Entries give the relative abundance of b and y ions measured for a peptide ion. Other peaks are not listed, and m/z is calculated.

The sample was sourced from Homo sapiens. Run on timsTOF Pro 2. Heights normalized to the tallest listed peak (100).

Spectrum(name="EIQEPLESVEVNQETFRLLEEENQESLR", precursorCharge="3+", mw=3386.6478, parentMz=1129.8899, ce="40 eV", ms2={371.193: (48.1, "b3"), 500.235: (100.0, "b4"), 597.288: (38.5, "b5"), 746.379: (40.4, "y6"), 1071.539: (48.1, "b18++"), 1117.556: (67.3, "y18++"), 1133.507: (57.7, "y9"), 1231.612: (42.3, "y20++"), 1275.128: (67.3, "y21++"), 1339.649: (23.1, "y22++"), 1396.191: (48.1, "y23++"), 1444.717: (28.9, "y24++"), 1509.239: (69.2, "y25++"), 1573.268: (21.2, "y26++")})

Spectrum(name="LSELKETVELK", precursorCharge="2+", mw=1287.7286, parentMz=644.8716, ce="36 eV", ms2={260.197: (78.6, "y2"), 330.166: (100.0, "b3"), 488.308: (38.6, "y4"), 589.356: (32.9, "y5"), 700.388: (35.7, "b6"), 718.398: (35.7, "y6"), 846.493: (14.3, "y7"), 900.504: (15.7, "b8"), 959.577: (28.6, "y8"), 1088.620: (14.3, "y9"), 1175.652: (31.4, "y10")})

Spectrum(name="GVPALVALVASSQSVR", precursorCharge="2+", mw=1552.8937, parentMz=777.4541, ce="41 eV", ms2={325.187: (37.6, "b4"), 361.219: (14.0, "y3"), 438.271: (74.2, "b5"), 489.278: (100.0, "y4"), 537.340: (53.8, "b6"), 576.310: (37.6, "y5"), 608.377: (39.8, "b7"), 663.342: (52.7, "y6"), 721.461: (11.8, "b8"), 734.379: (62.4, "y7"), 833.448: (68.8, "y8"), 946.532: (45.2, "y9"), 1017.569: (68.8, "y10"), 1116.637: (36.5, "y11"), 1229.721: (26.9, "y12"), 1300.758: (22.6, "y13")})

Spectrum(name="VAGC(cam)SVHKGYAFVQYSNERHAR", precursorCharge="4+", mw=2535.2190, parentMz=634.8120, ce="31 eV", ms2={475.197: (100.0, "b5"), 580.781: (59.7, "y9++"), 688.843: (56.4, "b13++"), 703.850: (72.6, "y11++"), 739.368: (16.1, "y12++"), 849.411: (98.4, "y14++"), 896.441: (17.7, "b9"), 913.458: (40.3, "y15++"), 981.988: (16.1, "y16++"), 1032.497: (33.9, "y8")})

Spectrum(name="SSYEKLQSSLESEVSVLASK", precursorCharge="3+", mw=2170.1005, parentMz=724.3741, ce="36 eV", ms2={298.140: (10.9, "b5++"), 305.182: (10.9, "y3"), 418.266: (100.0, "y4"), 418.711: (30.4, "b7++"), 460.258: (60.9, "y9++"), 462.227: (40.2, "b8++"), 467.177: (77.2, "b4"), 505.743: (73.9, "b9++"), 517.334: (31.5, "y5"), 562.285: (88.0, "b10++"), 581.322: (48.9, "y11++"), 595.272: (25.0, "b5"), 604.366: (79.3, "y6"), 668.354: (10.9, "y13++"), 703.435: (45.7, "y7"), 708.356: (22.8, "b6"), 734.844: (29.3, "b13++"), 832.477: (10.9, "y8"), 919.509: (29.3, "y9"), 923.447: (15.2, "b8"), 1010.479: (52.2, "b9"), 1048.552: (47.8, "y10"), 1123.563: (84.8, "b10"), 1161.636: (60.9, "y11"), 1248.668: (28.3, "y12"), 1252.606: (28.3, "b11"), 1335.700: (21.7, "y13")})

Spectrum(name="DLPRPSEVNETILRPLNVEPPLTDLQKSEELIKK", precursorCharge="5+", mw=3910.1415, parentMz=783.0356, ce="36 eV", ms2={504.759: (63.8, "b9++"), 569.280: (34.8, "b10++"), 608.369: (46.4, "y10++"), 619.804: (17.4, "b11++"), 772.948: (14.5, "y13++"), 795.400: (91.3, "b7"), 859.465: (14.5, "b15++"), 870.001: (14.5, "y15++"), 934.522: (100.0, "y16++"), 973.029: (15.9, "b17++"), 974.588: (14.5, "y8"), 1008.511: (49.3, "b9"), 1087.084: (65.2, "b19++")})

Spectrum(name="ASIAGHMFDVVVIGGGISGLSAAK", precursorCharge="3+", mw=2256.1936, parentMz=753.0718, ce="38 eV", ms2={218.150: (34.1, "y2"), 272.160: (54.0, "b3"), 317.182: (31.8, "y7++"), 376.219: (15.3, "y4"), 400.219: (15.3, "b5"), 459.256: (5.7, "y11++"), 465.711: (8.5, "b9++"), 489.303: (13.1, "y5"), 515.245: (44.3, "b10++"), 515.798: (27.8, "y12++"), 537.278: (18.2, "b6"), 546.325: (31.8, "y6"), 564.779: (19.9, "b11++"), 614.313: (31.8, "b12++"), 633.357: (39.8, "y7"), 668.318: (14.8, "b7"), 670.855: (38.6, "b13++"), 746.441: (8.0, "y8"), 756.387: (16.5, "b16++"), 803.462: (31.2, "y9"), 815.387: (30.7, "b8"), 860.484: (35.8, "y10"), 917.505: (100.0, "y11"), 930.414: (49.4, "b9"), 1029.482: (53.4, "b10"), 1030.589: (6.2, "y12"), 1128.551: (14.8, "b11"), 1129.658: (26.7, "y13"), 1227.619: (19.9, "b12"), 1340.703: (14.2, "b13")})

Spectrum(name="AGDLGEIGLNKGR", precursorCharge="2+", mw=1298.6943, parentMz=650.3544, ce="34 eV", ms2={244.093: (68.7, "b3"), 360.235: (40.3, "y3"), 414.198: (16.4, "b5"), 543.241: (14.9, "b6"), 587.362: (46.3, "y5"), 644.384: (37.3, "y6"), 713.346: (35.8, "b8"), 757.468: (61.2, "y7"), 886.510: (100.0, "y8"), 943.532: (34.3, "y9"), 1056.616: (64.2, "y10")})

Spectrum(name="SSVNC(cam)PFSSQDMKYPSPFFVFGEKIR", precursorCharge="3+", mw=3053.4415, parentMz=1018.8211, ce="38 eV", ms2={288.203: (80.0, "y2"), 388.183: (44.2, "b4"), 416.298: (24.2, "y3"), 545.341: (13.7, "y4"), 548.213: (42.1, "b5"), 602.362: (10.5, "y5"), 620.348: (11.6, "y10++"), 712.390: (11.6, "y12++"), 734.813: (23.2, "b13++"), 749.430: (47.4, "y6"), 792.334: (27.4, "b7"), 793.922: (11.6, "y13++"), 879.367: (33.7, "b8"), 923.490: (56.8, "y15++"), 981.003: (66.3, "y16++"), 1045.032: (42.1, "y17++"), 1088.548: (53.7, "y18++"), 1132.064: (62.1, "y19++"), 1227.051: (100.0, "b21++"), 1254.125: (56.8, "y21++"), 1326.720: (12.6, "y11"), 1334.140: (44.2, "y22++"), 1423.773: (38.9, "y12"), 1440.696: (25.3, "y24++"), 1468.620: (55.8, "b13"), 1586.837: (24.2, "y13"), 1631.683: (41.1, "b14")})

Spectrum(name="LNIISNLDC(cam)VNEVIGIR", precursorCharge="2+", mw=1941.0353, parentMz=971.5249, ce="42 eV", ms2={228.134: (67.1, "b2"), 341.218: (100.0, "b3"), 345.224: (79.4, "y3"), 454.302: (13.7, "b4"), 458.309: (87.7, "y4"), 541.334: (54.8, "b5"), 557.377: (30.1, "y5"), 655.377: (38.4, "b6"), 686.420: (17.8, "y6"), 768.461: (42.5, "b7"), 800.462: (82.2, "y7"), 899.531: (67.1, "y8"), 1059.562: (19.2, "y9"), 1174.589: (84.9, "y10"), 1256.630: (57.5, "b11"), 1287.673: (32.9, "y11"), 1385.673: (31.5, "b12"), 1401.715: (15.1, "y12"), 1484.741: (63.0, "b13"), 1488.748: (16.4, "y13"), 1597.825: (15.1, "b14"), 1601.832: (78.1, "y14")})